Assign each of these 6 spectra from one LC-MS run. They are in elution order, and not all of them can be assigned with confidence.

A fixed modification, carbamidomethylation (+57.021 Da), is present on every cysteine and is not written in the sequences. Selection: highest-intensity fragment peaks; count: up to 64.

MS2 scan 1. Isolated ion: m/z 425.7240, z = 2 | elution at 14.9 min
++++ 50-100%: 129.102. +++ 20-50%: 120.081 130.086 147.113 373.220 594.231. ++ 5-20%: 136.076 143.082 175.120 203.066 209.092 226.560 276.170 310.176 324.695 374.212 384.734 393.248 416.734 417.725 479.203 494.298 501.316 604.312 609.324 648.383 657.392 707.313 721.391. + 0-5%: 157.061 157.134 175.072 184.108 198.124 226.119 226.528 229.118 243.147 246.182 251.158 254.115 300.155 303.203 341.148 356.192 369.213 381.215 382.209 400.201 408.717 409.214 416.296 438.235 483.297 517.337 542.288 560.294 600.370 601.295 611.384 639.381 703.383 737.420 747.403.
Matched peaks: 373.220 is y3, 120.081 is imm F, 501.316 is y4, 648.383 is y5, 175.120 is y1, 324.695 is y5++, 276.170 is y2, 203.066 is b2, 175.072 is a2, 382.209 is y6++, 251.158 is y4++, 356.192 is y3-NH3
Suggested sequence: SDFKPTR
Reliability: 0.95
Modifications: none
Theoretical neutral mass: 849.4345 Da
From protein: Dehydrogenase (Ferpe_0972, H9UC39)
Observed mass: 849.433 Da
Likely also present: KGM[Oxidation]TIGVK, charge 2, m/z 425.25; its peaks: 147.113 is y1, 246.182 is y2, 303.203 is y3, 517.337 is y5, 604.312 is b6, 703.383 is b7, 721.391 is y7

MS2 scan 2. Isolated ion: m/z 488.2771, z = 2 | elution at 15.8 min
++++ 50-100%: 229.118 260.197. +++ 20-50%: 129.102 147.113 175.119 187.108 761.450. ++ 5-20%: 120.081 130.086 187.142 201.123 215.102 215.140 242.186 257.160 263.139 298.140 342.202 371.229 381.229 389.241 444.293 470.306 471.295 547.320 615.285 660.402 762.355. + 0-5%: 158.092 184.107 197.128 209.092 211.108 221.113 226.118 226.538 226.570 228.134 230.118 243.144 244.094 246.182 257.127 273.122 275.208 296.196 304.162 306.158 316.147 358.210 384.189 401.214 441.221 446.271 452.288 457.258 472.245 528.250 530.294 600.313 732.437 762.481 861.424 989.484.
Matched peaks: 129.102 is y1-H2O, 187.108 is a2, 147.113 is y1, 761.450 is y7, 547.320 is y5, 215.102 is b2, 130.086 is y1-NH3, 660.402 is y6, 298.140 is b3-H2O, 381.229 is y7++, 316.147 is b3, 446.271 is y4, 275.208 is y2, 401.214 is internal TGNK, 530.294 is y5-NH3
Suggested sequence: DVTITGNKK
Reliability: 0.90
Modifications: none
Theoretical neutral mass: 974.5397 Da
From protein: Transcriptional regulator (Ferpe_0635, H9UB71)
Observed mass: 974.540 Da
Likely also present: NKTQQVFSSHER, charge 3, m/z 487.58; its peaks: 175.119 is y1, 243.144 is b2, 304.162 is y2, 441.221 is y3, 528.250 is y4, 600.313 is b5, 615.285 is y5, 762.355 is y6, 861.424 is y7, 989.484 is y8

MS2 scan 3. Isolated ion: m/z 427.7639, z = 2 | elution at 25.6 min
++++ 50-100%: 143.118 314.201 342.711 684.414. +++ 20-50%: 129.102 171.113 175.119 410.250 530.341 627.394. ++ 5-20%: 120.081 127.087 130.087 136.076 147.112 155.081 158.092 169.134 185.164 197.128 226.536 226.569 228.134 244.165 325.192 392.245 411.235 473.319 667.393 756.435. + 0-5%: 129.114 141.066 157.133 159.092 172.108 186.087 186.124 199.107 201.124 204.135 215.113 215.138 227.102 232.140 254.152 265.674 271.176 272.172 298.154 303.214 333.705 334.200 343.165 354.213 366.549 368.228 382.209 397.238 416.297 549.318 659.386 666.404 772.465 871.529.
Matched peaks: none made
Suggested sequence: none found
Observed mass: 853.513 Da

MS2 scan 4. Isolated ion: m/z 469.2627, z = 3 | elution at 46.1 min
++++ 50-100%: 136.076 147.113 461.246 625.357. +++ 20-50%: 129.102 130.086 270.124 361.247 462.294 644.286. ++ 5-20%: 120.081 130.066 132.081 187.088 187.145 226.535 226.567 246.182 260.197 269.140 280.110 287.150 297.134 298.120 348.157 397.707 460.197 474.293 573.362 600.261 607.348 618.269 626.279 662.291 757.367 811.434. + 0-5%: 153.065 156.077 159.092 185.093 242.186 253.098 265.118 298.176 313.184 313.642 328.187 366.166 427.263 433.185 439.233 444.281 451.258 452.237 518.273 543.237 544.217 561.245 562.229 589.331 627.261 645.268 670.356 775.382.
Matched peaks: 136.076 is imm Y, 147.113 is y1, 129.102 is y1-H2O, 130.086 is y1-NH3, 246.182 is y2, 573.362 is y5, 474.293 is y4, 670.356 is b8, 328.187 is internal VLD, 427.263 is b5, 242.186 is b2
Suggested sequence: KLAGGADGYVLDVK
Reliability: 0.70
Observed mass: 1404.766 Da

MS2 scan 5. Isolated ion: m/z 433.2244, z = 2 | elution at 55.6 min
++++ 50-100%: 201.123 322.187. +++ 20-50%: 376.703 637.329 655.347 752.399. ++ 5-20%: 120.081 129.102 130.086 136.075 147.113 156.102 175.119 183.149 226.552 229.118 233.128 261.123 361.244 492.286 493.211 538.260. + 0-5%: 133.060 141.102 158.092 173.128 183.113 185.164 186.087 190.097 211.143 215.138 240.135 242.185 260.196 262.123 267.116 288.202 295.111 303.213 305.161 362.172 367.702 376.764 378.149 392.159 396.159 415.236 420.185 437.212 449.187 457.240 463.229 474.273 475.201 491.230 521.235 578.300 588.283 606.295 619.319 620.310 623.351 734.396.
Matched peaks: 201.123 is a2, 322.187 is y2, 637.329 is y5, 538.260 is y4, 229.118 is b2, 120.081 is imm F, 175.119 is y1, 261.123 is y4-NH3++, 437.212 is y3, 305.161 is y2-NH3, 158.092 is y1-NH3, 619.319 is y5-H2O, 521.235 is y4-NH3, 420.185 is y3-NH3
Suggested sequence: DIVTDFR
Reliability: 0.90
Modifications: none
Theoretical neutral mass: 864.4341 Da
From protein: Fructose-2,6-bisphosphatase (Ferpe_0167, H9U9X5)
Observed mass: 864.434 Da
Likely also present: LPYMTLK, charge 2, m/z 433.25; its peaks: 147.113 is y1, 211.143 is b2, 260.196 is y2, 361.244 is y3, 492.286 is y4, 606.295 is b5, 655.347 is y5, 752.399 is y6

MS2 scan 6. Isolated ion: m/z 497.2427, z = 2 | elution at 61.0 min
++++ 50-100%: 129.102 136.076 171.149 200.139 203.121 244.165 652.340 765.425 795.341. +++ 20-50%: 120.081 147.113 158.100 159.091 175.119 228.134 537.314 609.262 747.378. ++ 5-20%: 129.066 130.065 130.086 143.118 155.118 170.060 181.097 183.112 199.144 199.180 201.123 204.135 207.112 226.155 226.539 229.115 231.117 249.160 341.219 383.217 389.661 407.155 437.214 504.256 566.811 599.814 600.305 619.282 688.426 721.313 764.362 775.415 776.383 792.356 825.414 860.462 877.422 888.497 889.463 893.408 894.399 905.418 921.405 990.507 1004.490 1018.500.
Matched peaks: 795.341 is y6, 171.149 is a2, 175.119 is y1, 120.081 is imm F, 159.091 is imm W, 609.262 is y5, 437.214 is y3, 389.661 is y6-NH3++, 199.144 is b2
Suggested sequence: VVWGDFDR
Reliability: 0.80
Observed mass: 992.471 Da

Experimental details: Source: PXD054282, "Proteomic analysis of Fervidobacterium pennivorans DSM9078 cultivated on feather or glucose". The sample under study is from Fervidobacterium pennivorans DSM 9078. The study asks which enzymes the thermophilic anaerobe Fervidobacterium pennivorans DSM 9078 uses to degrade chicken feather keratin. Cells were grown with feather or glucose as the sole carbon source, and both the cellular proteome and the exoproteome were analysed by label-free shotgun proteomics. Sample details: strain: DSM 9078; genome: CP003260. The proteins underwent trypsin digestion. The instrument in this experiment was Orbitrap Exploris 480.